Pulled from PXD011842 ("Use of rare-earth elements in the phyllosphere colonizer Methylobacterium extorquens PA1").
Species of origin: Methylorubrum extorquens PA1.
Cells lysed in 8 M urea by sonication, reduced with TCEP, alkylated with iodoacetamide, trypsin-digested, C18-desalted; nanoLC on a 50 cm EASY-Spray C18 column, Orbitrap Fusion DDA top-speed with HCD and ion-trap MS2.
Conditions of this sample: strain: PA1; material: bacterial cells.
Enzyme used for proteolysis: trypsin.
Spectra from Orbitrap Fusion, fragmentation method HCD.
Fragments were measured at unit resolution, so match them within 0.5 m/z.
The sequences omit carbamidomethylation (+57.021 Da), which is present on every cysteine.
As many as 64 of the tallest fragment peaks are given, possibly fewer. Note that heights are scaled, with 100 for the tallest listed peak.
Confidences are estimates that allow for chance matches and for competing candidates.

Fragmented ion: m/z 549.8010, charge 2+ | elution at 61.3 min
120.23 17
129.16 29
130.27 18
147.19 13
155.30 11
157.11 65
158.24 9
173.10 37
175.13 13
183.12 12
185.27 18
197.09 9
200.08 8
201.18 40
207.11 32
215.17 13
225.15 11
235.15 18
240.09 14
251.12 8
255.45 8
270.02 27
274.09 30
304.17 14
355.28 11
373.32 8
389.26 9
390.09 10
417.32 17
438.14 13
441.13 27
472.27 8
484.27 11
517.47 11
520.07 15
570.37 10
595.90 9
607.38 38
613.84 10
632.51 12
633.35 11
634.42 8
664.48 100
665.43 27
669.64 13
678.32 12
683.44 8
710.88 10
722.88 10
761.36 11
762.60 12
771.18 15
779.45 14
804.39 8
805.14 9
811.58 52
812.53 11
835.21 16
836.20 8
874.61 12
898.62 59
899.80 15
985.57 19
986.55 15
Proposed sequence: LSSFGSFVVR
Probability correct: 0.99
Also possible: none in contention
Theoretical neutral mass: 1097.5869 Da
Precursor mass error: +0.5 ppm
Organism: Methylorubrum extorquens
Neutral mass: 1097.587 Da
Order not shown by the fragments: S6-F7
Annotation: {"664.48": "y6", "157.11": "y1-H2O", "898.62": "y8", "811.58": "y7", "201.18": "b2", "607.38": "y5", "173.10": "a2", "274.09": "y2", "665.43": "y6 iso1", "985.57": "y9", "120.23": "F immonium", "417.32": "b4-H2O", "986.55": "y9 iso1", "899.80": "y8 iso1", "175.13": "y1", "183.12": "b2-H2O", "355.28": "y3-H2O", "812.53": "y7 iso1", "373.32": "y3"}